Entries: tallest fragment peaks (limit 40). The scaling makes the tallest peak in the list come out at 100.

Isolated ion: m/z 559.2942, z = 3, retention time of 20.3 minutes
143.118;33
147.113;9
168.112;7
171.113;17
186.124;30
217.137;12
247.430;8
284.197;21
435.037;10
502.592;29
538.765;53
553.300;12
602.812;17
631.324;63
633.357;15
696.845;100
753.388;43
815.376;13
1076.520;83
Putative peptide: GLIMGKPSGSDKDKDK
ID confidence: 90%
Lower-ranked matches: nothing close
Theoretical neutral mass: 1674.8611 Da; Mass error: -0.2 ppm; Bonds covered: 7 of 15
Matched peaks:
m/z 143.118: a2+
m/z 147.113: y1+
m/z 171.113: b2+
m/z 186.124: int(GK)
m/z 284.197: b3+
m/z 502.592: y14+++
m/z 538.765: y10++
m/z 602.812: y11++
m/z 631.324: y12++
m/z 633.357: y5+
m/z 696.845: y13++
m/z 753.388: y14++
m/z 1076.520: y10+

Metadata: Organism: Arabidopsis thaliana. Protease: trypsin.